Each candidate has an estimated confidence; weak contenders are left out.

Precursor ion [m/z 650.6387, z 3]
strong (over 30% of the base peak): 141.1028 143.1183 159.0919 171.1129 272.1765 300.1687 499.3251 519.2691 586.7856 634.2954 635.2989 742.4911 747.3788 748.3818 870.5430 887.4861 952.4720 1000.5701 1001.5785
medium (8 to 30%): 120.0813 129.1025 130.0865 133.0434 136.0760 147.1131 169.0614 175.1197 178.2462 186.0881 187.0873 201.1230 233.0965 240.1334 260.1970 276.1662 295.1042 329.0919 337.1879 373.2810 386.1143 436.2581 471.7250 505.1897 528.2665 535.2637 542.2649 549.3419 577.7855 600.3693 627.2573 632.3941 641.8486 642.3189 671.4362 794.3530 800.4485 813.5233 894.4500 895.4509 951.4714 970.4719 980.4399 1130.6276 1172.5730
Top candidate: GYGHGLGLSQWGAMGMAEK [tentative]
Measured neutral mass: 1948.894 Da
Peak labels: 129.1025 is y1-H2O, 130.0865 is y1-NH3, 136.0760 is immonium Y, 147.1131 is y1, 159.0919 is immonium W, 535.2637 is y5, 634.2954 is b13-NH3^2, 794.3530 is y8, 952.4720 is b10-H2O, 970.4719 is b10, 980.4399 is y9

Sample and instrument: Species: Moorella thermoacetica ATCC 39073. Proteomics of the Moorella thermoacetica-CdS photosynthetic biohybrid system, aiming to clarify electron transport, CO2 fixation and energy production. Sample details: strain: ATCC 39073. Protease used: trypsin. Setup: Orbitrap Fusion Lumos, HCD.